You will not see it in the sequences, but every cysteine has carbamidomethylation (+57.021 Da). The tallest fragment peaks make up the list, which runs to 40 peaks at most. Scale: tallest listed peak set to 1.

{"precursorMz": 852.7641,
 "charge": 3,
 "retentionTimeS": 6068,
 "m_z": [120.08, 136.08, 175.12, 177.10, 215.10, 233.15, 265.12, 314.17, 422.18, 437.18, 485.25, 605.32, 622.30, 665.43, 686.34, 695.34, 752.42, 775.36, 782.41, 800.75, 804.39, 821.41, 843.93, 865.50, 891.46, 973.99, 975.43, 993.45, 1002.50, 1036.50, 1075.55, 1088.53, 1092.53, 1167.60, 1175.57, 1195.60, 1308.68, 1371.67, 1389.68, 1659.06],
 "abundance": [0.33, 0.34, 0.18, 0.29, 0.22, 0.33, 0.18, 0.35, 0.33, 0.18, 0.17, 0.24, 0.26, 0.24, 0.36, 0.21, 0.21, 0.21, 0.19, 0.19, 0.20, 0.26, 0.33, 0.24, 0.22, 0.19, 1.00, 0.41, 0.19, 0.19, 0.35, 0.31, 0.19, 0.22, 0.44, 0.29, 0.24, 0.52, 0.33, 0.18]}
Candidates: no reliable match
Measured neutral mass: 2555.270 Da

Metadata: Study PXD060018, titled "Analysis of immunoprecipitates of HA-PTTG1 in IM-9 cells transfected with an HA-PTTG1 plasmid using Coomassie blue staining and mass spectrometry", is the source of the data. Sample: Homo sapiens. Sample conditions: strain: IM-9; material: cells; genotype: overexpression of HA-PTTG1; treatment: anti-HA immunoprecipitation (bait HA-PTTG1); extract: anti-HA agarose immunoprecipitate, SDS-PAGE gel bands. Cleaved with trypsin. Acquisition details: instrument LTQ Orbitrap, fragmentation HCD.